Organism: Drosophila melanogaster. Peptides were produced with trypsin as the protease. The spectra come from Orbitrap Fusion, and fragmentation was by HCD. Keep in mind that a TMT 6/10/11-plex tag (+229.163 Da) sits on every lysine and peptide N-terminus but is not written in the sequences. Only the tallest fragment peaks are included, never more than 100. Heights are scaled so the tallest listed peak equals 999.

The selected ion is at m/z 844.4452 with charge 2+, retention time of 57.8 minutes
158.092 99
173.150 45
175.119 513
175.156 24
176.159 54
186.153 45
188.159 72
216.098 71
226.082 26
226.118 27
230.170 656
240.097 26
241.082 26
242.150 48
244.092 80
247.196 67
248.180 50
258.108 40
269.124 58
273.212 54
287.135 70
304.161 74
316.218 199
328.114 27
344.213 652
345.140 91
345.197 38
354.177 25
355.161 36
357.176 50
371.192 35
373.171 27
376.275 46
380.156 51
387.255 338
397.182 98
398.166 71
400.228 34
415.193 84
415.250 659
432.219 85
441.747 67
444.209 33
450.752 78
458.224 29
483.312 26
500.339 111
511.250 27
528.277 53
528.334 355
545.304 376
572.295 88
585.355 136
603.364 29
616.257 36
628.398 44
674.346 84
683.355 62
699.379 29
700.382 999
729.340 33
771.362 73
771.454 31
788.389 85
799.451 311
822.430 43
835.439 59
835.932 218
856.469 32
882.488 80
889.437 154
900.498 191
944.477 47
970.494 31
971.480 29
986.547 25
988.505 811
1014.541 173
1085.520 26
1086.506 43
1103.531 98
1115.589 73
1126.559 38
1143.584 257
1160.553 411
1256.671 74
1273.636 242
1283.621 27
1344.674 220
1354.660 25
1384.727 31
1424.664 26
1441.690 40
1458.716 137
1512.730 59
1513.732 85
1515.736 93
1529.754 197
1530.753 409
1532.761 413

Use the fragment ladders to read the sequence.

The 2+ precursor ion, m/z 844.4452, has neutral mass 1686.876 Da.

With water plus a proton (19.018) as the starting point, the y ladder from the C-terminus reads:
y1 175.119: +156.101 = R
y2 304.161: +129.042 = E
y3 432.219: +128.058 = Q
y4 545.304: +113.085 = L/I
y5 674.346: +129.042 = E
y6 788.389: +114.043 = N
y7 889.437: +101.048 = T
y8 988.505: +99.068 = V
y9 1103.531: +115.026 = D
y10 1160.553: +57.022 = G
y11 1273.636: +113.083 = L/I
y12 1344.674: +71.038 = A
Beyond the last y ion, up to the whole peptide (MH+): 343.21 = N with the terminal +229.16

b-ion series, N-terminus onward, starting at 1.007 (a proton):
b1 344.213: +343.206 = N with the terminal +229.16
b2 415.250: +71.037 = A
b3 528.334: +113.084 = L/I
b4 585.355: +57.021 = G
b5 700.382: +115.027 = D
b6 799.451: +99.069 = V
b7 900.498: +101.047 = T
b8 1014.541: +114.043 = N
b9 1143.584: +129.043 = E
b10 1256.671: +113.087 = L/I
b11 1384.727: +128.056 = Q
Interval from the last b ion to the full peptide (MH+ less H2O): 285.15 = tentatively E + R, or V + W, order unknown

Sequence matched: NALGDVTNELQER (theoretical mass 1686.874 Da). Note that the steps do not separate L from I.

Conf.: 0.99
Fragment ions: 158.09 y1-NH3 | 175.12 y1 | 216.10 TN internal | 226.08 NE-H2O internal | 230.17 cleaved tag | 240.10 QE-H2O internal | 242.15 LQ internal | 244.09 NE internal | 258.11 QE internal | 287.14 y2-NH3 | 304.16 y2 | 316.22 a1 | 344.21 b1 | 345.14 TNE internal | 357.18 NEL internal | 371.19 ELQ internal | 373.17 GDVT internal | 387.26 a2 | 415.19 y3-NH3 | 415.25 b2 | 432.22 y3 | 444.21 VTNE internal | 458.22 TNEL internal | 500.34 a3 | 528.28 y4-NH3 | 528.33 b3 | 545.30 y4 | 585.36 b4 | 674.35 y5 | 683.36 b5-NH3 | 700.38 b5 | 771.36 y6-NH3 | 771.45 a6 | 788.39 y6 | 799.45 b6 | 835.44 prec-H2O^2+ | 835.93 prec-NH3^2+ | 882.49 b7-H2O | 889.44 y7 | 900.50 b7 | 970.49 y8-H2O | 971.48 y8-NH3 | 986.55 a8 | 988.51 y8 | 1014.54 b8 | 1085.52 y9-H2O | 1086.51 y9-NH3 | 1103.53 y9 | 1115.59 a9 | 1126.56 b9-NH3 | 1143.58 b9 | 1160.55 y10 | 1256.67 b10 | 1273.64 y11 | 1344.67 y12 | 1384.73 b11